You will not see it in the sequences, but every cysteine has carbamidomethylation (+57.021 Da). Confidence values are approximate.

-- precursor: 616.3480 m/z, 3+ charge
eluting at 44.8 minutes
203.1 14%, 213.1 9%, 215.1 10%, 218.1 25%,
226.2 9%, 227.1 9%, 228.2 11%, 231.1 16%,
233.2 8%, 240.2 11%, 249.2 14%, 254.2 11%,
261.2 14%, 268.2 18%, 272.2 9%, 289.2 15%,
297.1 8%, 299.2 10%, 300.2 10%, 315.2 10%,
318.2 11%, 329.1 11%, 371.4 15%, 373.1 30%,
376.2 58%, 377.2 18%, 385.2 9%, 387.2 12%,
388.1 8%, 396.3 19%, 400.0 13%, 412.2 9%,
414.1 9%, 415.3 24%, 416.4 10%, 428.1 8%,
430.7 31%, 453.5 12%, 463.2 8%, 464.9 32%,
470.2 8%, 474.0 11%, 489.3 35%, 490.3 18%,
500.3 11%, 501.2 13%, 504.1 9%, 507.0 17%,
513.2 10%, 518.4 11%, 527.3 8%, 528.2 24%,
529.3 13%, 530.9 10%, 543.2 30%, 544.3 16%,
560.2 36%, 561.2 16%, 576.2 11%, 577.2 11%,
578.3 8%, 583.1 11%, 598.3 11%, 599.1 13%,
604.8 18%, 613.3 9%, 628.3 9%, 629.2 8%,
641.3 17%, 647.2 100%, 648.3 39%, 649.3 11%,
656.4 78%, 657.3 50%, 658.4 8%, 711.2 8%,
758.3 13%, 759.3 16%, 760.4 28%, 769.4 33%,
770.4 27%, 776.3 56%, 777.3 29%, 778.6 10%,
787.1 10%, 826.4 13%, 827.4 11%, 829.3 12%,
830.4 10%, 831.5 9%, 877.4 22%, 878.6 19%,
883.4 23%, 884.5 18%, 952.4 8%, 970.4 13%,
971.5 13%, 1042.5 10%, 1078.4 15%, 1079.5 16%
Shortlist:
  KPGIFLLGGSTESAISAAK (confidence 99%)
Mods: none | Chemical formula: C83H139N21O26 | Calculated monoisotopic mass: 1846.0200 Da | Explained intensity: 39% | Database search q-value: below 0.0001 | Source protein: N-acetyl-S-alkylcysteine monooxygenase (cmoO, O34846) | Residues: 164-182 | Protein's organism: Bacillus subtilis | Observed mass: 1846.022 Da | Order not fixed by the main ion series: K1-I4, F5-L6, A18-K19
Marked peaks:
218.1	y2
289.2	y3
376.2	y4
377.2	y4 isotope
385.2	b7++
396.3	b4
489.3	y5
560.2	y6
561.2	y6 isotope
647.2	y7
648.3	y7 isotope
656.4	b6
758.3	y8-H2O
759.3	y8-NH3
769.4	b7
776.3	y8
777.3	y8 isotope
826.4	b8
877.4	y9
883.4	b9
970.4	b10
1078.4	y12

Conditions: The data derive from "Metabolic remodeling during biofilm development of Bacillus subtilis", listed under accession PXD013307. The origin of the sample is Bacillus subtilis subsp. subtilis NCIB 3610 = ATCC 6051 = DSM 10. Conditions of this sample: strain: NCIB 3610; material: pellicle biofilm cells; time: 28 h. Digested with trypsin. Fragmentation by HCD. Fragment m/z values are accurate only to about 0.5.